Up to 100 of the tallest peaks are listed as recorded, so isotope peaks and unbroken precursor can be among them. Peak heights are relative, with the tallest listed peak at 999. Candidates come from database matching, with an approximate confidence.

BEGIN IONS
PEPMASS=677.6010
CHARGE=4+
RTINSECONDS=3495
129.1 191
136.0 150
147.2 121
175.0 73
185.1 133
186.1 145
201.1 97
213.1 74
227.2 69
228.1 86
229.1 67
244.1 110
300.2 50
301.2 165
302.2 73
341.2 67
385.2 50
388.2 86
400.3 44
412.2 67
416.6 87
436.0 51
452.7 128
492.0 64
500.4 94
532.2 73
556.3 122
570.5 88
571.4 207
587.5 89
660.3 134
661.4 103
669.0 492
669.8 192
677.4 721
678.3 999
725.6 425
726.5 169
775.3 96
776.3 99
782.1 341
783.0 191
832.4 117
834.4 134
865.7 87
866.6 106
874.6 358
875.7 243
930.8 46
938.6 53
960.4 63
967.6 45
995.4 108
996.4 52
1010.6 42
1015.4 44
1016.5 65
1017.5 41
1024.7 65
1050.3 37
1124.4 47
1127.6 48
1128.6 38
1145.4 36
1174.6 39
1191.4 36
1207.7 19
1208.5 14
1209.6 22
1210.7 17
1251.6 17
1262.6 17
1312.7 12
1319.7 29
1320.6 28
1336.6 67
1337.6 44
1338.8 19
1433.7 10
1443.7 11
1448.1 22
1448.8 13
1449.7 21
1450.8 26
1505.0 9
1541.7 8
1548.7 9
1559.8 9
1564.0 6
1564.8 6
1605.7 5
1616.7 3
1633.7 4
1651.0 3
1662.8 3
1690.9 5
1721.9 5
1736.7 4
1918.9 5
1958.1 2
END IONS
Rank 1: LRDFQDGQGQLIYYERPDLVGPK
Confidence: 99%
Chemical formula: C122H187N33O37; Bonds covered: 16 of 22; Source protein: Uncharacterized protein LOC108711265 isoform X1 (LOC108711265, A0A1L8GZR0); Order not shown by the fragments: L1-D3, E15-L19
Fragment annotation: 129.1 y1-H2O; 136.0 imm Y; 147.2 y1; 227.2 y2-NH3; 244.1 y2; 301.2 y3; 385.2 b3; 388.2 b6^2; 400.3 y4; 532.2 b4; 587.5 y10^2; 660.3 b5; 669.0 y11^2; 725.6 y12^2; 775.3 b6 or y20^3; 782.1 y13^2; 832.4 b7; 865.7 y22^3 or y15-H2O^2; 874.6 y15^2; 938.6 y16^2; 960.4 b8; 1010.6 y9; 1024.7 y18^2; 1127.6 b10-H2O; 1319.7 y11-NH3; 1320.6 y11-NH3 13C; 1336.6 y11; 1337.6 y11 13C; 1449.7 y12; 1690.9 y14

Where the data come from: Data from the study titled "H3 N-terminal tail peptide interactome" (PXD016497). Taxon: Xenopus laevis. Conditions of this sample: material: egg extract; extract: biotinylated H3.3 N-terminal tail peptide pull-down, streptavidin beads. The protease used was trypsin. Instrument used: Orbitrap Fusion. Fragmentation used: HCD. Fragment m/z values are accurate only to about 0.5.